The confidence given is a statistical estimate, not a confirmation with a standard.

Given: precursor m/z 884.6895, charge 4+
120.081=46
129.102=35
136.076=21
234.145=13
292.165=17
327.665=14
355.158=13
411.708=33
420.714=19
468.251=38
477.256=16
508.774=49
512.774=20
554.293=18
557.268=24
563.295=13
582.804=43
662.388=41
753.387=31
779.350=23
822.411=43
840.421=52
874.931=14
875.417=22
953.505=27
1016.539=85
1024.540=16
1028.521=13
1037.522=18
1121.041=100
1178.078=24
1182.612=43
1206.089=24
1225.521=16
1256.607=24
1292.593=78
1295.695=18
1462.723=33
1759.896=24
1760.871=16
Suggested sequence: DRVDAPVSLATGIPC[+57.0215]SHPSIPDSFPEQPAFLSK, 0.90
Precursor error: -4.6 ppm
Explained intensity: 83%
Protein match: Reticulon-3 (Rtn3, Q9ES97)
Organism: Mus musculus
Labelled peaks: imm. F = 120.08, y1-H2O = 129.10, y2 = 234.15, b6 2+ = 327.67, internal-PEQ = 355.16, b8-H2O 2+ = 411.71, b8 2+ = 420.71, b9-H2O 2+ = 468.25, b9 2+ = 477.26, y9 2+ = 508.77, b10 2+ = 512.77, b11-H2O 2+ = 554.29, b5 = 557.27, b11 2+ = 563.30, b12-H2O 2+ = 582.80, y6 = 662.39, b7 = 753.39, b8-H2O = 822.41, b8 = 840.42, b9 = 953.51, y9 = 1016.54, b10 = 1024.54, b20-H2O 2+ = 1028.52, b20 2+ = 1037.52, y20 2+ = 1121.04, b23-H2O 2+ = 1178.08, b12 = 1182.61, y22 2+ = 1206.09, y23 2+ = 1256.61, b13 = 1295.70, y13 = 1462.72, y16 = 1759.90

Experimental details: Organisms in this study: Homo sapiens and Mus musculus. Sample conditions: strain: C57BL/6; material: cerebellum; genotype: wild type; extract: whole tissue lysate (8 M urea); method: Orbitrap Exploris 480. Digestion: trypsin. Fragmentation used: HCD.